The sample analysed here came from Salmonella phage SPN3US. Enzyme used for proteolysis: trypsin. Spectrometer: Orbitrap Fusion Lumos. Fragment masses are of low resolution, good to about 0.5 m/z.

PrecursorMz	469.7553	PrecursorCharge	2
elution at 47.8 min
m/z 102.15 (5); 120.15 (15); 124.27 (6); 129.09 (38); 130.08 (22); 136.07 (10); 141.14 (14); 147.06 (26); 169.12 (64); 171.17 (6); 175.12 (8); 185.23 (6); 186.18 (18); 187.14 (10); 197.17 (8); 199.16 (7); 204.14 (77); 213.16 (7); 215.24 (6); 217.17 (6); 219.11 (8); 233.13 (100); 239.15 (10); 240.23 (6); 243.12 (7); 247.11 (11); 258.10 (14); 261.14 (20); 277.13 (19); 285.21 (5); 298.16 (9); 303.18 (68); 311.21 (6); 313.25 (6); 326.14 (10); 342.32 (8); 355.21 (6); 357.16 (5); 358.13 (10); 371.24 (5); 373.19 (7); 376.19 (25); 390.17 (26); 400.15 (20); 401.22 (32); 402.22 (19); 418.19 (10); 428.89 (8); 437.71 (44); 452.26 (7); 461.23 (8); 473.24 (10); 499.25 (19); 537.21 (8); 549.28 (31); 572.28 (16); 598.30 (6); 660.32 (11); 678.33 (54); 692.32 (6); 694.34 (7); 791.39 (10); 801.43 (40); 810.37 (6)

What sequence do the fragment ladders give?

With m/z 469.7553 and charge 2+, the precursor has a neutral mass of 937.496 Da.

The y ions, taken from the C-terminus, build up from water plus a proton (19.018):
y1 147.06: +128.04 = K/Q
y2 204.14: +57.08 = G
y3 303.18: +99.04 = V
y4 402.22: +99.04 = V
y5 549.28: +147.06 = F
y6 678.33: +129.05 = E
y7 791.39: +113.06 = L/I
MH+ - last y ion: 147.11 = tentatively F, or M(+15.99)

Series: b; read from: N-terminus; start: a proton (1.007):
b2 261.14: +260.13 = a gap consistent with E + M, or F + L/I, or L/I + M(+15.99), or P + Y
b3 390.17: +129.03 = E
b4 537.21: +147.04 = F

These singly charged ions give only part of the sequence: [147.11]LEFVVG(K/Q). I and L are not distinguished.

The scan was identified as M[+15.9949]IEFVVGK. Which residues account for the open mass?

Gap 147.11 -> M[+15.9949] (147.035)
The whole peptide comes to 937.494 Da, against 937.496 measured.

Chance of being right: 99%
Fragment assignments: {"120.15": "immonium F", "129.09": "y1-H2O", "147.06": "y1", "186.18": "y2-H2O", "204.14": "y2", "233.13": "a2", "243.12": "b2-H2O", "261.14": "b2", "285.21": "y3-H2O", "303.18": "y3", "390.17": "b3", "402.22": "y4", "537.21": "b4", "549.28": "y5", "660.32": "y6-H2O", "678.33": "y6", "791.39": "y7"}